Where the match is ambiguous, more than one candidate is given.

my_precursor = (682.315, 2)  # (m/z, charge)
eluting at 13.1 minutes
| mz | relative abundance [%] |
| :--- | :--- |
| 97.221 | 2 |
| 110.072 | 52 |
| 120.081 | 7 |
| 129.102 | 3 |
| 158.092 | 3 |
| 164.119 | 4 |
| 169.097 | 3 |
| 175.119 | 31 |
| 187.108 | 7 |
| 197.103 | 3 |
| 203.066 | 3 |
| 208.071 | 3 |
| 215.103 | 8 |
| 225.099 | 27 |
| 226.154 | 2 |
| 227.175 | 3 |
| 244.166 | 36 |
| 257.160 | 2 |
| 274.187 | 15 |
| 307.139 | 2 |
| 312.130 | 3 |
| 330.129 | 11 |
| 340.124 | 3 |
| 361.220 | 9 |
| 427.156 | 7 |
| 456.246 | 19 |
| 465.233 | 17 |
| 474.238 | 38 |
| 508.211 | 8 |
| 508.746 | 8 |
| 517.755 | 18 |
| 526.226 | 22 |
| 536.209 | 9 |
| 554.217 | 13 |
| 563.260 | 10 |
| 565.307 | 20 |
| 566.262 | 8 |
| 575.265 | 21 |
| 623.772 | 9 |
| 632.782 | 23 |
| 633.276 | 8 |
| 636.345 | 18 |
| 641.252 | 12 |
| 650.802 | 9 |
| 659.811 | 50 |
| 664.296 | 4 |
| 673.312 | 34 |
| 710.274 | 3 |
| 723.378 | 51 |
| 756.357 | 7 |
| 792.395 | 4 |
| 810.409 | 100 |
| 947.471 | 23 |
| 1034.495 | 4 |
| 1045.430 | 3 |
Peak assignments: 175.12 is y1, 274.19 is y2, 361.22 is y3, 565.31 is y5, 636.35 is y6, 723.38 is y7, 810.41 is y8, 947.47 is y9, 474.24 is y9 2+, 1034.50 is y10, 517.76 is y10 2+, 575.27 is y11 2+, 632.78 is y12 2+, 215.10 is b2, 330.13 is b3, 554.22 is b5, 641.25 is b6, 158.09 is y1-NH3, 257.16 is y2-NH3, 792.40 is y8-H2O, 465.23 is y9-H2O 2+, 508.75 is y10-H2O 2+, 566.26 is y11-H2O 2+, 623.77 is y12-H2O 2+, 536.21 is b5-H2O, 710.27 is b7-H2O, 187.11 is a2, 526.23 is a5, 673.31 is prec-H2O 2+, 197.10 is internal SH-CO, 203.07 is internal DS, 225.10 is internal SH, 312.13 is internal SHS, 340.12 is internal DSH, 427.16 is internal DSHS, 110.07 is H immonium, 120.08 is F immonium
Top hit: VDDSHSSAGFSVR
ID confidence: 0.99
Mods: none
Elemental formula: C56H86N18O22
Matched intensity: 79%
Protein: YceI-like family protein (MXAN_5877, Q1D009)
Residues: 26-38
Organism: Myxococcus xanthus
Observed mass: 1362.615 Da
Order not fixed by the main ion series: G9-F10

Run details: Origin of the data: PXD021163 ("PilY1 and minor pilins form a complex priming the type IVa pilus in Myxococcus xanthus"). Biological source: Myxococcus xanthus DK 1622. The sample: strain: DK1622 derivative. Proteins were digested with trypsin. MS instrument: Q Exactive.